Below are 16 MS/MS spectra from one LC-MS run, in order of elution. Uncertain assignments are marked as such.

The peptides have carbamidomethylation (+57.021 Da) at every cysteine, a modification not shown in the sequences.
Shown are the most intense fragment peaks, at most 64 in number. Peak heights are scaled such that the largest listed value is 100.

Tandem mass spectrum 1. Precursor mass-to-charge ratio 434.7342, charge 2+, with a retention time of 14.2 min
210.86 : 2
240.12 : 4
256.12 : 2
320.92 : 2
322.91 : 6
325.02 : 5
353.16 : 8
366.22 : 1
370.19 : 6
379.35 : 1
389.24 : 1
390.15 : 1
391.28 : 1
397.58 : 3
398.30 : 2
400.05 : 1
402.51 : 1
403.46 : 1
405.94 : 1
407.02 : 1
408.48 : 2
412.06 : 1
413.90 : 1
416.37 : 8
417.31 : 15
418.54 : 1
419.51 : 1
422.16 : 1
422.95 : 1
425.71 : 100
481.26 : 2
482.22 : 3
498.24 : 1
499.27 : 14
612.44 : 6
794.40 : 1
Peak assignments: 425.71 (precursor-18^2), 499.27 (y4 or b4), 612.44 (y5), 240.12 (b2-17)
Ranking:
- QQIENTK[+8.0142]: almost certain, 98%
Mods: a heavy SILAC label on K7
Error: -0.3 ppm
Protein: UPF0291 protein SAV1341 (SAV1341, P60074)
Order not fixed by the main ion series: I3-K7

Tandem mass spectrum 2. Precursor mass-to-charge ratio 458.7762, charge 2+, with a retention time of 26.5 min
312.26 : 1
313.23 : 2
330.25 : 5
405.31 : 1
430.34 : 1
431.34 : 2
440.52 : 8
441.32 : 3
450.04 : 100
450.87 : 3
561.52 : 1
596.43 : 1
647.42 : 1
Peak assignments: no assignments
Ranking: unassigned

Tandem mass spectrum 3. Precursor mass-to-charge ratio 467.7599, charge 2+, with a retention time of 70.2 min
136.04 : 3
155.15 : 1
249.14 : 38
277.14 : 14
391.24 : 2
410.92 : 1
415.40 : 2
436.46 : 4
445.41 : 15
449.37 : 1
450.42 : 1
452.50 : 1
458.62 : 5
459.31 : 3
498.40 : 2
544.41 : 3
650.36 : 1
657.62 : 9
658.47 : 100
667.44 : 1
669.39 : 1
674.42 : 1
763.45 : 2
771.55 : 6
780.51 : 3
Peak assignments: 658.47 (y5), 249.14 (a2), 277.14 (b2), 771.55 (y6), 544.41 (y4), 780.51 (b6), 415.40 (y3), 391.24 (b3), 667.44 (b5)
Ranking:
- YINEFLK[+8.0142]: highly likely, 90%
- YLNEFLK[+8.0142]: less likely, 10%
Mods: a heavy SILAC label on K7
Error: +0.1 ppm
Order not fixed by the main ion series: none

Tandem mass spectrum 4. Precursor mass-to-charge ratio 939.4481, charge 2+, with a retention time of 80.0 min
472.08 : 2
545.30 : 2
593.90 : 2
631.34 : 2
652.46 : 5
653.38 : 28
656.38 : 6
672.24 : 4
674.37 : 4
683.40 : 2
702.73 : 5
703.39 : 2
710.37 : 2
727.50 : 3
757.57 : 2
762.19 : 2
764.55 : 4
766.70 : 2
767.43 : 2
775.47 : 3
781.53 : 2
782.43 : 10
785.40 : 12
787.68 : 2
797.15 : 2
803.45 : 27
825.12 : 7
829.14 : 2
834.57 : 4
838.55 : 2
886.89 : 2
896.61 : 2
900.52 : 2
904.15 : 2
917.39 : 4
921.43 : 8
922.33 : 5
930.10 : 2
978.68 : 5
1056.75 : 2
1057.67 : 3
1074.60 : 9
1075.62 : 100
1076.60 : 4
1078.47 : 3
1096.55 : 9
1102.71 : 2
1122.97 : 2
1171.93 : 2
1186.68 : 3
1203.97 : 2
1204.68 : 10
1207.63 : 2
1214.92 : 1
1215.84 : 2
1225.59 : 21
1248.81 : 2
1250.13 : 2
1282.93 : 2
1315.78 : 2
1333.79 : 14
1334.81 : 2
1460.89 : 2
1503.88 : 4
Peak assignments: 1075.62 (y10), 653.38 (y6), 803.45 (b8), 1225.59 (b12), 1333.79 (y12), 785.40 (b8-18), 1204.68 (y11), 782.43 (y7), 1096.55 (b11), 656.38 (b7-18), 978.68 (y9), 1076.60 (y10 iso1), 674.37 (b7), 764.55 (y7-18), 1503.88 (y14), 1057.67 (y10-18), 1186.68 (y11-18), 1078.47 (b11-18), 775.47 (a8), 545.30 (b6), 1207.63 (b12-18), 900.52 (b9), 838.55 (y16^2), 1315.78 (y12-18), 1334.81 (y12 iso1)
Ranking:
- MAGDGLEEPPVEPGMNVK[+8.0142]: highly likely, 90%
Mods: a heavy SILAC label on K18
Error: +1.4 ppm
Protein: Putative zinc metalloprotease SAV1262 (SAV1262, P63332)
Order not fixed by the main ion series: M1-A2, G3-D4, G5-L6, P10-V11, P13-K18

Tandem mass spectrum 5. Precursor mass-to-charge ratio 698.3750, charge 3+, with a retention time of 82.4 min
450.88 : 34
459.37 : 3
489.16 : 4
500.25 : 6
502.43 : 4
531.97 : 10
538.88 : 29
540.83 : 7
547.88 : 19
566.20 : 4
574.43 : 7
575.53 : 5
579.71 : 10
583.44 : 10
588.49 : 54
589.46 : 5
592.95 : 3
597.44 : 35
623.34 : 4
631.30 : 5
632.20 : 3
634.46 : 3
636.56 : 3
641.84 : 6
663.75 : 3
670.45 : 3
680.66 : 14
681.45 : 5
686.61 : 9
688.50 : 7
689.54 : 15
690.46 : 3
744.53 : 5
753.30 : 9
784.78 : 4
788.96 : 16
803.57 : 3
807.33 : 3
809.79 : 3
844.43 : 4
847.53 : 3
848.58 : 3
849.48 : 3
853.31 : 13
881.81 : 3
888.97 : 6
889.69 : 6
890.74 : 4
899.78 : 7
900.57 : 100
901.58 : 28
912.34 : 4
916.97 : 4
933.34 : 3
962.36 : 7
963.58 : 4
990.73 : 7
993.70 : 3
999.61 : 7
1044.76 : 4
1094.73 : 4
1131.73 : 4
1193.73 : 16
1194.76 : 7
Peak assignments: 900.57 (y7), 588.49 (b12-18^2), 597.44 (b12^2), 450.88 (y7^2), 538.88 (b11-18^2), 901.58 (y7 iso1), 547.88 (b11^2), 1193.73 (b12), 999.61 (y8), 1194.76 (b12 iso1), 688.50 (y5), 990.73 (y18^2), 1094.73 (b11), 803.57 (y6), 993.70 (b10)
Ranking:
- IGVGR[+10.0083]PTNGMTVPDYVLQR[+10.0083]: almost certain, 99%
Mods: a heavy SILAC label on R5 and a heavy SILAC label on R19
Error: +1.4 ppm
Protein: Peptidyl-tRNA hydrolase (pth, A6QEF5)
Order not fixed by the main ion series: G2-M10, Y15-R19

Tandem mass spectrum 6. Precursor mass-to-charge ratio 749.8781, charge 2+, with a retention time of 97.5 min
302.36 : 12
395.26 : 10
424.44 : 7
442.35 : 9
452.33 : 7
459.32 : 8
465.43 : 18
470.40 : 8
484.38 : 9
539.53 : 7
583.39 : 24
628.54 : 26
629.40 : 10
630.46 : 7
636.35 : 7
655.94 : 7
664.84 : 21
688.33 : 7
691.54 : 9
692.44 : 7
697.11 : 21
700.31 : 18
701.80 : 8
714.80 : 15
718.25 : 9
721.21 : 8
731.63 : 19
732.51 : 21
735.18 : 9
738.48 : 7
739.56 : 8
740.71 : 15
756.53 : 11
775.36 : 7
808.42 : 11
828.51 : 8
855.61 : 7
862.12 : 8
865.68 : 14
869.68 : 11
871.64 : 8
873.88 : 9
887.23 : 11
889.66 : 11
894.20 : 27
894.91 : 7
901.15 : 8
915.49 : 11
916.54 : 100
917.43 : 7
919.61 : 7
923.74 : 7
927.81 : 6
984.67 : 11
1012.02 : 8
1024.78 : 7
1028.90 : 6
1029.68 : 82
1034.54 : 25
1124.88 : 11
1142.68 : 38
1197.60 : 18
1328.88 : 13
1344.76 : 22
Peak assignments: 916.54 (y6), 1029.68 (y7), 1142.68 (y8), 628.54 (y4), 1034.54 (b9), 583.39 (b6), 1344.76 (b11), 465.43 (y3), 1197.60 (b10), 1328.88 (y10), 302.36 (y2), 756.53 (y5), 629.40 (y4 iso1), 442.35 (a5), 871.64 (b8), 470.40 (b5), 739.56 (y5-17), 452.33 (b5-18), 738.48 (y5-18), 636.35 (y9^2), 917.43 (y6 iso1), 655.94 (y10-18^2)
Ranking:
- VAGELLCQYYFK[+8.0142]: almost certain, 99%
Mods: a heavy SILAC label on K12
Error: -0.1 ppm
Protein: Uncharacterized epimerase/dehydratase SAV0553 (SAV0553, Q99W56)
Order not fixed by the main ion series: V1-A2

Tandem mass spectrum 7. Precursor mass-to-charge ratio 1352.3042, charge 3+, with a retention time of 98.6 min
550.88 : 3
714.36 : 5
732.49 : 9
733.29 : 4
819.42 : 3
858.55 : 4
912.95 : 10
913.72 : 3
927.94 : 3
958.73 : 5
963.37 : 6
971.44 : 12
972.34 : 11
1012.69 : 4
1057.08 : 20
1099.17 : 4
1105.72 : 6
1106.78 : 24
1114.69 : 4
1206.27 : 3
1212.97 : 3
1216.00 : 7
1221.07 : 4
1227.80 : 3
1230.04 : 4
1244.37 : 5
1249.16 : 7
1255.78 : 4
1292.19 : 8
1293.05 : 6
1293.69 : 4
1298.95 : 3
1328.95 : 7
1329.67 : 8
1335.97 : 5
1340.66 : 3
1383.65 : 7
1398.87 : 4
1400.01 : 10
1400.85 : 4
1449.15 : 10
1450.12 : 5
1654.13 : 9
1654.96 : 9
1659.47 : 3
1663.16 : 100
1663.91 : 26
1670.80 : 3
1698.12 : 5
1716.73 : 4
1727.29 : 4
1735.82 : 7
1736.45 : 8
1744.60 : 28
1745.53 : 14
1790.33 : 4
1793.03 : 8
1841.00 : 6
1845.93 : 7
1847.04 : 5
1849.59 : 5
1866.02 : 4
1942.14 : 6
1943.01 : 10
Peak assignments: 971.44 (y19^2), 1449.15 (y29^2 or b27-18^2), 1400.01 (y14), 732.49 (b5), 1328.95 (b24^2), 1942.14 (y19), 714.36 (b5-18), 1400.85 (y14 iso1), 858.55 (y17^2), 1012.69 (y10), 1255.78 (b10-17)
Ranking:
- YYNKYPTTQIEASGLDVGLPEGQMGNSEVGHMN[+0.9840]IGAGR: about even, 50%
- YYNKYPTTQIEASGLDVGLPEGQMGN[+0.9840]SEVGHMNIGAGR: less likely, 15%
- YYNKYPTTQIEASGLDVGLPEGQ[+0.9840]MGNSEVGHMNIGAGR: less likely, 5%
- none of these: less likely, 30%

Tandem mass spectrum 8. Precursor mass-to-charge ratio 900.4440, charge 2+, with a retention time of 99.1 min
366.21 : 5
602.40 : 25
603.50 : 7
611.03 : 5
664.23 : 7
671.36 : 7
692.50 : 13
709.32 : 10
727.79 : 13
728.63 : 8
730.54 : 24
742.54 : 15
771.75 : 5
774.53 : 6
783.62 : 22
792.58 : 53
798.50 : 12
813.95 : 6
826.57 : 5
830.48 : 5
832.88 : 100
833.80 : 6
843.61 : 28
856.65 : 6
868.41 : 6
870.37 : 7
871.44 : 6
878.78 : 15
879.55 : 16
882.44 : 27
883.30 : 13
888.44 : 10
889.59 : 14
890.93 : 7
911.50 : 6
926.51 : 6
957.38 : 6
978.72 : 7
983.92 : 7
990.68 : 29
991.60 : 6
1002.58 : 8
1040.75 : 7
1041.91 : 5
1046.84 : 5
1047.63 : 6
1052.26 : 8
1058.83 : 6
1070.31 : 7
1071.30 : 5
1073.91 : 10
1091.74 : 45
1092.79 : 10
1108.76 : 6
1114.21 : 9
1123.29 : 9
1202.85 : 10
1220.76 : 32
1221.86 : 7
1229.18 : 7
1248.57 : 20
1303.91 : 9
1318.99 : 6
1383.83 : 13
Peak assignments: 792.58 (y13^2), 1091.74 (y9), 1220.76 (y10), 990.68 (y8), 843.61 (y7), 602.40 (y5), 730.54 (y6), 783.62 (y13-18^2), 1383.83 (y11), 692.50 (y11^2), 709.32 (b6), 1092.79 (y9 iso1), 1221.86 (y10 iso1), 603.50 (y5 iso1), 957.38 (b8), 991.60 (y8 iso1), 611.03 (y10^2), 826.57 (y7-17)
Ranking:
- TDEAYETFLKNEIAR: almost certain, 99%
Mods: none
Error: -0.2 ppm
Protein: 5-methyltetrahydropteroyltriglutamate--homocysteine methyltransferase (metE, A6QE38)
Specificity: one end was not made by the enzyme
Order not fixed by the main ion series: T1-D2, E3-A4, N11-R15

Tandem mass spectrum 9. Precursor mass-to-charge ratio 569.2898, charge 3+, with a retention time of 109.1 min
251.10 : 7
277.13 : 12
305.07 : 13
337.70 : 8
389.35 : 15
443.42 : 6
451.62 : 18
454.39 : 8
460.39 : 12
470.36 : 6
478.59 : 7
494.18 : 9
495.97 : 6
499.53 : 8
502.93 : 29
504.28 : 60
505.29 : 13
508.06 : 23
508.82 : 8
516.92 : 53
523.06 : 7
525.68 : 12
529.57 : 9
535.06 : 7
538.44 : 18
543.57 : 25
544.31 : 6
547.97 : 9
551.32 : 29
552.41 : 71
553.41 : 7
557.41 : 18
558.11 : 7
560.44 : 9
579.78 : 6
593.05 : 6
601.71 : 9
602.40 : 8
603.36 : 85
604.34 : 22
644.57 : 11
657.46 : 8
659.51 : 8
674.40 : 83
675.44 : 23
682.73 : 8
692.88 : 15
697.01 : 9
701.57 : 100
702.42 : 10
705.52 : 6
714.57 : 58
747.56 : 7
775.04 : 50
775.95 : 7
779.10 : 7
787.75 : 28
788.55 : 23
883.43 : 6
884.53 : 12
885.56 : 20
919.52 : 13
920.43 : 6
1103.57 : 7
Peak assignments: 701.57 (y12^2), 603.36 (y5), 674.40 (y6), 552.41 (b9^2), 504.28 (y4), 516.92 (b8^2), 775.04 (y13^2), 675.44 (y6 iso1), 604.34 (y5 iso1), 389.35 (y3), 505.29 (y4 iso1), 919.52 (b7), 305.07 (b2), 460.39 (b7^2), 277.13 (a2), 644.57 (y11^2), 601.71 (b10^2), 337.70 (y6^2), 659.51 (b11^2), 657.46 (y6-17), 1103.57 (b9), 920.43 (b7 iso1), 579.78 (y10^2)
Ranking:
- [+26.0157]-MFNEKDQLAVDTLR: more likely than not, 75%
- none of these: less likely, 25%

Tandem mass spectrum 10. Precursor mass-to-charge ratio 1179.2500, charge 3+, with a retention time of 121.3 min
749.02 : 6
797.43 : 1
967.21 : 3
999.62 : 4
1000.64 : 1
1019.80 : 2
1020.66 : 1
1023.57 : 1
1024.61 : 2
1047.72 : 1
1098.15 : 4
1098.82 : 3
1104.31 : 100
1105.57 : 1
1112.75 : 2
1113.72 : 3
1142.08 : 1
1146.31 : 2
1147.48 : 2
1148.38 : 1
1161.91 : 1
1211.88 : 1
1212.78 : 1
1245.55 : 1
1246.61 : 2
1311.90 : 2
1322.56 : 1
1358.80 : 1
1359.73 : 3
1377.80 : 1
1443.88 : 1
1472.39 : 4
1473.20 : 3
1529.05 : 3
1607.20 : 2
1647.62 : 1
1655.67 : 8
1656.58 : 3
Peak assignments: 1104.31 (y29^3), 1655.67 (y29^2), 749.02 (y12^2), 1472.39 (y25^2), 1529.05 (y26^2), 967.21 (y16^2), 1019.80 (y26^3), 1146.31 (y19^2)
Ranking:
- LIPGVLGNEQSHQDDSFSDGLLEFPQYTR[+10.0083]PR[+10.0083]: highly likely, 90%
Mods: a heavy SILAC label on R29 and a heavy SILAC label on R31
Error: -0.0 ppm
Protein: tRNA (guanine-N(1)-)-methyltransferase (trmD, A6QGE0)
Order not fixed by the main ion series: P3-V5, G7-H12, Q13-D15, S16-D19, G20-R31

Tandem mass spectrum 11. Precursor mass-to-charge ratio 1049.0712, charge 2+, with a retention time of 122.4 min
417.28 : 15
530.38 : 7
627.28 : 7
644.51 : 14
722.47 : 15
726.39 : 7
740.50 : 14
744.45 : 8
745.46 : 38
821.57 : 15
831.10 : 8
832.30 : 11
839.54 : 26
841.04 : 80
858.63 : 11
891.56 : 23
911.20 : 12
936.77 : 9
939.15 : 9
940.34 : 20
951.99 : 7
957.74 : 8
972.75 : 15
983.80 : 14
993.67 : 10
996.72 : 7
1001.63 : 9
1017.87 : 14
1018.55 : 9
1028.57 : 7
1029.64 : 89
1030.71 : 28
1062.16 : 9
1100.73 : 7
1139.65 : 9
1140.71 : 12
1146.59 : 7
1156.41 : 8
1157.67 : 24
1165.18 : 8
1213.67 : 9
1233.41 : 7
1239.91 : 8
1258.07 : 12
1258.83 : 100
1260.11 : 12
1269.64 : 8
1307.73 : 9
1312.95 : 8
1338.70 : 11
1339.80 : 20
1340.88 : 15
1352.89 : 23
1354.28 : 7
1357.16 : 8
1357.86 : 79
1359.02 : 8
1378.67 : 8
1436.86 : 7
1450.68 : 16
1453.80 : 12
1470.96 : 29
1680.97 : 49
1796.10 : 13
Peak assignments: 1258.83 (y11), 1029.64 (y9), 841.04 (y15^2), 1357.86 (y12), 1680.97 (y15 or b16), 745.46 (y6), 1470.96 (y13), 1030.71 (y9 iso1), 839.54 (b8), 1157.67 (y10), 891.56 (y16^2), 1352.89 (b13), 1339.80 (y12-18), 821.57 (b8-18), 722.47 (b7-18), 417.28 (b4 or y3), 1340.88 (y12-18 iso1), 972.75 (y8), 644.51 (y5), 740.50 (b7), 1796.10 (b17), 1140.71 (y10-17), 1453.80 (b14), 858.63 (y7), 1139.65 (y10-18), 1239.91 (b12), 1359.02 (y12 iso1), 530.38 (y4), 996.72 (y18-18^2), 1436.86 (b14-17)
Ranking:
- SDITPIIVTQGNITNLDFK[+8.0142]: almost certain, 99%
Mods: a heavy SILAC label on K19
Error: +1.6 ppm
Protein: PTS system glucose-specific EIICBA component (ptsG, A6QDH3)
Order not fixed by the main ion series: S1-I3, P5-I6, L16-D17, F18-K19

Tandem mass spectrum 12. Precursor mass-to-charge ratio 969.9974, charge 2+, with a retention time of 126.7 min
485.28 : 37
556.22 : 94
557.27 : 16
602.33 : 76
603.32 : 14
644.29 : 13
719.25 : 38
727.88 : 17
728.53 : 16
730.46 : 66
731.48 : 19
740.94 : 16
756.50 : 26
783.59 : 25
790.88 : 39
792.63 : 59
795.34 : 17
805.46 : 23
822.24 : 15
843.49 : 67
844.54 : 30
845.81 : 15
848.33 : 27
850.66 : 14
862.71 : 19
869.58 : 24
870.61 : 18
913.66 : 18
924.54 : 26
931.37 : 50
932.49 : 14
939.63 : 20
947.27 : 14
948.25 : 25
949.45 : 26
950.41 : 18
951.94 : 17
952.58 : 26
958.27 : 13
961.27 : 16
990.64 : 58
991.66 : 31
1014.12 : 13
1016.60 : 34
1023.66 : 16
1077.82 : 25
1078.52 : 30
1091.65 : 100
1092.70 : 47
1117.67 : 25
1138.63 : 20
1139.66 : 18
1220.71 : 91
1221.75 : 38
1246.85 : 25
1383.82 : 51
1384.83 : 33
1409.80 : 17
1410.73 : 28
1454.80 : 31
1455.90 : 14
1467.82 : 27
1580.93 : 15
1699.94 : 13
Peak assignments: no assignments
Ranking: no reliable match

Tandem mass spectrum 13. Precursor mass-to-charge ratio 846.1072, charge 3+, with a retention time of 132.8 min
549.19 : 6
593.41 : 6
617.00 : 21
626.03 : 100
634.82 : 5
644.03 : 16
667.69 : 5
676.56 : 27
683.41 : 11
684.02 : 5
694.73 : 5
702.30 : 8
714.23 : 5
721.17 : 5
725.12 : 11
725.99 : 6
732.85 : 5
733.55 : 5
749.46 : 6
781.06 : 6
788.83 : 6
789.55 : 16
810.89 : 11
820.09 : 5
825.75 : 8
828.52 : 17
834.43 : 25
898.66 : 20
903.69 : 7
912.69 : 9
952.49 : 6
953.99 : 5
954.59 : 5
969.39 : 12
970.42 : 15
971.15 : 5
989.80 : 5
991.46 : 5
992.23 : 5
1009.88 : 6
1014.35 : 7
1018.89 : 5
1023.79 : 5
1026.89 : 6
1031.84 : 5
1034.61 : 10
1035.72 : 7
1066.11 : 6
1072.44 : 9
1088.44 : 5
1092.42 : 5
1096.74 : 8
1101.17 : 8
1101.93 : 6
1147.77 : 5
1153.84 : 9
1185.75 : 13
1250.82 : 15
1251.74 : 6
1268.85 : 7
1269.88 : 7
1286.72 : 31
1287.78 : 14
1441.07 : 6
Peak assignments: 626.03 (y12^2), 1286.72 (b10), 676.56 (y13^2), 617.00 (y12-18^2), 898.66 (y8), 828.52 (b6-18), 789.55 (y15^2), 644.03 (b10^2), 1250.82 (y12), 1287.78 (b10 iso1), 1185.75 (b9), 1072.44 (b8), 1153.84 (y11), 702.30 (y6), 1096.74 (y10), 1268.85 (b10-18), 1269.88 (b10-18 iso1), 749.46 (b5), 1251.74 (y12 iso1), 721.17 (b12^2), 820.09 (b14^2)
Ranking:
- [+26.0157]-MYYHQPLLLTPGPTPVPDAIMR: more likely than not, 70%
- none of these: less likely, 30%

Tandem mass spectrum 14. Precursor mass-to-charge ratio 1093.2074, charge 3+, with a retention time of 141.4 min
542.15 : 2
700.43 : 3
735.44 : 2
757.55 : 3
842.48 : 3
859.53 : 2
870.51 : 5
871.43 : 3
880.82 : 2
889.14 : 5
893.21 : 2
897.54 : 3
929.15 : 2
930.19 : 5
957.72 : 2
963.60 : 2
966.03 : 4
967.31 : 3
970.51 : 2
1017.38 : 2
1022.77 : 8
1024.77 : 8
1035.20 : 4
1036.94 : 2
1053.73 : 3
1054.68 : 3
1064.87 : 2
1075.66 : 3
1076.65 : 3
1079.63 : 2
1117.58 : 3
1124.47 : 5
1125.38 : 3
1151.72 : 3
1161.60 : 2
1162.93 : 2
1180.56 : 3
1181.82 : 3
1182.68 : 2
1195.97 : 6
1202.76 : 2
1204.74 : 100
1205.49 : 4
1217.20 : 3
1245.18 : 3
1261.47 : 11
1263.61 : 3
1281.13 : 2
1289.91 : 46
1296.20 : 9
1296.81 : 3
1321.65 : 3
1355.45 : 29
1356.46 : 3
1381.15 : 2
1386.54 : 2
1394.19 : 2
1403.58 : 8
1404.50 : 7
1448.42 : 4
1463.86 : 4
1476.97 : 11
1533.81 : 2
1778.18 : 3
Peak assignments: 1204.74 (y20^2), 1289.91 (y22^2), 1355.45 (y23^2), 1261.47 (y21^2), 1476.97 (y25^2), 1022.77 (y26^3), 889.14 (y15^2), 870.51 (b8), 1035.20 (y17^2), 1448.42 (y24^2), 1463.86 (y12), 700.43 (b6), 757.55 (b7), 871.43 (b8 iso1), 970.51 (y16^2)
Ranking:
- VLIGWMGLPEIEYPTDNEGWAHCLTIPR[+10.0083]: highly likely, 90%
Mods: a heavy SILAC label on R28
Error: +0.9 ppm
Protein: Sucrose-6-phosphate hydrolase (scrB, A0A0H3K9M9)
Order not fixed by the main ion series: V1-L2, P9-I11, P14-D16, N17-R28

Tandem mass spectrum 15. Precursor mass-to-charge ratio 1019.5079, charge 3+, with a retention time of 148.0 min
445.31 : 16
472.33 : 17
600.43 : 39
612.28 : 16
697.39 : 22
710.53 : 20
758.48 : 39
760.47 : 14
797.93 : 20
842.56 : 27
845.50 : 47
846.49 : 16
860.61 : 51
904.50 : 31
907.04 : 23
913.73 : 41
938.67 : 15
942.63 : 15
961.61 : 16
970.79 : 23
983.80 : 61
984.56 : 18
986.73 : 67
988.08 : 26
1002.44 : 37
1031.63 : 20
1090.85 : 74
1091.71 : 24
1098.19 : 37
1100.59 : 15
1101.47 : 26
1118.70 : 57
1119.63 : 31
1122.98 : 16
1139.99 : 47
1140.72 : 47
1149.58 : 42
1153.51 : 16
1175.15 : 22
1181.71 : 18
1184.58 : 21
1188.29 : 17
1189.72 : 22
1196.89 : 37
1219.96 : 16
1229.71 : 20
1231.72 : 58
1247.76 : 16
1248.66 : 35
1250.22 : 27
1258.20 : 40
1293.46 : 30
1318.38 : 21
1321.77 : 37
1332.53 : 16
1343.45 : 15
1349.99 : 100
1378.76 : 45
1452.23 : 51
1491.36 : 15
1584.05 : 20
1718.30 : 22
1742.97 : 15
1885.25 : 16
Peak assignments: 1349.99 (b26^2), 1090.85 (y21^2), 983.80 (y19^2), 1231.72 (y12), 1118.70 (y11), 1139.99 (y22^2), 845.50 (y9), 913.73 (b17^2), 600.43 (y6), 758.48 (y8), 1196.89 (y23^2), 1248.66 (b24-18^2), 904.50 (b17-18^2), 1119.63 (y11 iso1), 1293.46 (b25^2), 1184.58 (b22-18^2), 1031.63 (y10), 472.33 (y4), 846.49 (y9 iso1), 1100.59 (y11-18), 760.47 (b7-18)
Ranking:
- STFNNTIVTITDEFGNALSWSSAGALGFK[+8.0142]: highly likely, 90%
Mods: a heavy SILAC label on K29
Error: +0.0 ppm
Protein: Small ribosomal subunit protein uS11 (rpsK, A6QJ67)
Order not fixed by the main ion series: S1-T6, T9-I10, T11-A17, S22-A23, G24-A25, G27-K29

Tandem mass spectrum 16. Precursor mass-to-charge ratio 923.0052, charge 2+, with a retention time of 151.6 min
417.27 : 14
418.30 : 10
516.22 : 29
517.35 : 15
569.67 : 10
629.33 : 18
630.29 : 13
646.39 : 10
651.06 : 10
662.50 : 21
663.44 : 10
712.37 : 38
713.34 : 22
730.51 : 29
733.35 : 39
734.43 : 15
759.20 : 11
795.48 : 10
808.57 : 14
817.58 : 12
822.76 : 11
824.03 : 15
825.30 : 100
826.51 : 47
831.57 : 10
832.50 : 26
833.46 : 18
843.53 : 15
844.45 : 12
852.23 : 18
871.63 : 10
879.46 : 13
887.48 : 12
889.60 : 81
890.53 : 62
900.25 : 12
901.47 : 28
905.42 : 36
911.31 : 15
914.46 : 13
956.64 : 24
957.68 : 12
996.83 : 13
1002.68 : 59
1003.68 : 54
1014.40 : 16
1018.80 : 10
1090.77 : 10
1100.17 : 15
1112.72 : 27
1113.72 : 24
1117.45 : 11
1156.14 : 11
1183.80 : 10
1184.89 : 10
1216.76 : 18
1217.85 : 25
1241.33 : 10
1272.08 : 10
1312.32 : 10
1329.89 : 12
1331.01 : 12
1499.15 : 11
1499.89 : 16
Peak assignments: 889.60 (y9), 1002.68 (y10), 733.35 (y7), 712.37 (b7-18), 730.51 (b7), 516.22 (b5), 1112.72 (b11), 832.50 (y8), 956.64 (b9), 713.34 (b7-18 iso1), 662.50 (y6), 629.33 (b6), 833.46 (y8 iso1), 1216.76 (y12), 843.53 (b8), 734.43 (y7 iso1), 417.27 (b4), 1331.01 (y13 iso1), 1329.89 (y13), 957.68 (b9 iso1), 871.63 (y9-18), 1183.80 (b12), 663.44 (y6 iso1)
Ranking:
- [+26.0157]-FGADVITILGVAEDASIK: highly likely, 90%
Mods: an acetaldehyde adduct on the N-terminus
Error: +1.5 ppm
Protein: 3-hexulose-6-phosphate synthase (SAV0570, Q99W39)
Order not fixed by the main ion series: F1-D4, E13-K18

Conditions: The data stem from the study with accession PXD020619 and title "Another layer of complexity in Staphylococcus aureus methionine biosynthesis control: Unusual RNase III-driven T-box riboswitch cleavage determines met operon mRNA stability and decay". Sample from Staphylococcus aureus subsp. aureus str. Newman. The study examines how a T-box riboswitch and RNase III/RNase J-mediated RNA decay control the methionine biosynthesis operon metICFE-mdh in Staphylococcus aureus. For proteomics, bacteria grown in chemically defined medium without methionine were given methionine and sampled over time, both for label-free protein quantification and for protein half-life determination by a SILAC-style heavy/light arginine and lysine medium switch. Enzyme used for proteolysis: trypsin. Fragmentation by CID. MS2 resolution: low (0.5 m/z tolerance).